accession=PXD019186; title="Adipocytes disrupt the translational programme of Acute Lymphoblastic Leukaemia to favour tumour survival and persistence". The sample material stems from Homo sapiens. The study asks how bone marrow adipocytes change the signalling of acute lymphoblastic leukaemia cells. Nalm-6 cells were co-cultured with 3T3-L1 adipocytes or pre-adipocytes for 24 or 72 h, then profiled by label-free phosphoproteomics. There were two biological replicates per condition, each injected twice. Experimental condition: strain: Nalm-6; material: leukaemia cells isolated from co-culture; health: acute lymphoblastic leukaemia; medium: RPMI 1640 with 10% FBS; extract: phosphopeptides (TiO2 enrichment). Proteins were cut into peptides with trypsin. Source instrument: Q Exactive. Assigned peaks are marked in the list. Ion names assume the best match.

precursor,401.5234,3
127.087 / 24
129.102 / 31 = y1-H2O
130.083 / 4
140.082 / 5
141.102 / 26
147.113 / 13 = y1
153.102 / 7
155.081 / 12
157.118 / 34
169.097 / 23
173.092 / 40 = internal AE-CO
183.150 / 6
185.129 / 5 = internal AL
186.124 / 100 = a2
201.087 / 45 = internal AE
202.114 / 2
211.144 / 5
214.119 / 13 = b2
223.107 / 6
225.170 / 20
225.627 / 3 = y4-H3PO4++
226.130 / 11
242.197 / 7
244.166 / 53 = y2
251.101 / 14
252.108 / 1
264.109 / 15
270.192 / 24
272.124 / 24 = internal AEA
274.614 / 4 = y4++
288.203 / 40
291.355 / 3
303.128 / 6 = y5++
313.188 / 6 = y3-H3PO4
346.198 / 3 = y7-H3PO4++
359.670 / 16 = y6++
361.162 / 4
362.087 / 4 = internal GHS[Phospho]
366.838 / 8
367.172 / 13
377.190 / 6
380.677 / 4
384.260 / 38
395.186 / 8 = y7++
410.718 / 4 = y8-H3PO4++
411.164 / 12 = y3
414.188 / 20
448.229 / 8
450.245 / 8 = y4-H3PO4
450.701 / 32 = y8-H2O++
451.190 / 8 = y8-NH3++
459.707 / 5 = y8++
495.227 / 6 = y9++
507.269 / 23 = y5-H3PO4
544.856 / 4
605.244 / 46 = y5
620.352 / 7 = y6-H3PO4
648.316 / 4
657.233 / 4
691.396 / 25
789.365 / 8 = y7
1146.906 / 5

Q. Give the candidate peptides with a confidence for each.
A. NVAEALGHS[Phospho]PK
Estimated confidence: very high
Could also be: nothing close

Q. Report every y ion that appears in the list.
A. y1, y2, y3, y4, y5, y6, y7, y8 and y9.

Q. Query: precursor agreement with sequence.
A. Error -0.7 ppm vs. calculated m/z 401.5237.

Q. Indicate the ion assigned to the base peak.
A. The peak at m/z 186.124 is the ion a2, which here means the first 2 residues (NV), charge 1+, minus CO.